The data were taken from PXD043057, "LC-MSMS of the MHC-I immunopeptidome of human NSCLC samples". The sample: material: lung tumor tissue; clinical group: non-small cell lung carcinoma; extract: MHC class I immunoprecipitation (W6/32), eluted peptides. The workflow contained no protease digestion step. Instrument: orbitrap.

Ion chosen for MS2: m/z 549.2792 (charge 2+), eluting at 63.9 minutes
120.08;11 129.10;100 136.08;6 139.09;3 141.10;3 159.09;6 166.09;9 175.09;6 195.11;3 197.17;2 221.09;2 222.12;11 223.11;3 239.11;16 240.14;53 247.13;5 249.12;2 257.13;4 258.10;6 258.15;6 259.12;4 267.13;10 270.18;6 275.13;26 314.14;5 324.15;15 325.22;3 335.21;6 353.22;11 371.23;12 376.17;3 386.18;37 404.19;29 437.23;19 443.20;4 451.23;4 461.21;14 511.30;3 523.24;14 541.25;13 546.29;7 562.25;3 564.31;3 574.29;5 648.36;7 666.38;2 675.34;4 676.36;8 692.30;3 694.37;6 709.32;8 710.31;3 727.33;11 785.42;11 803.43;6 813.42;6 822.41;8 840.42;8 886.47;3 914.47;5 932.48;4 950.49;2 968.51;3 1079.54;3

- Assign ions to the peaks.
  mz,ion
166.09,y(1) +F
267.13,y(2) +T
404.19,y(3) +H
541.25,y(4) +H
727.33,y(5) +W
840.42,y(6) +I
968.51,y(7) +K
258.15,b(2) +EK
371.23,b(3) +I
694.37,b(5) +WH
932.48,b(7) +HT
249.12,y(2)-H2O
386.18,y(3)-H2O
523.24,y(4)-H2O
709.32,y(5)-H2O
822.41,y(6)-H2O
950.49,y(7)-H2O
240.14,b(2)-H2O
353.22,b(3)-H2O
676.36,b(5)-H2O
813.42,b(6)-H2O
914.47,b(7)-H2O
666.38,a(5)
239.11,HT internal
247.13,HH-CO internal
275.13,HH internal
324.15,WH internal
376.17,HHT internal
437.23,IWH internal
461.21,WHH internal
562.25,WHHT internal
574.29,IWHH internal
120.08,imm(F)
159.09,imm(W)

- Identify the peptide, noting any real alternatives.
  EKIWHHTF (99%)

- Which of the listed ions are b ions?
  b2, b3, b5 and b7.

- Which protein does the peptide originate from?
  Actin, cytoplasmic 2 (ACTG1, P63261), residues 83 to 90; number of other genes with the same peptide: 8.

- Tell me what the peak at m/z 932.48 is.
  The ion b(7) accounts for m/z 932.48: the first 7 residues (EKIWHHT), charge 1+.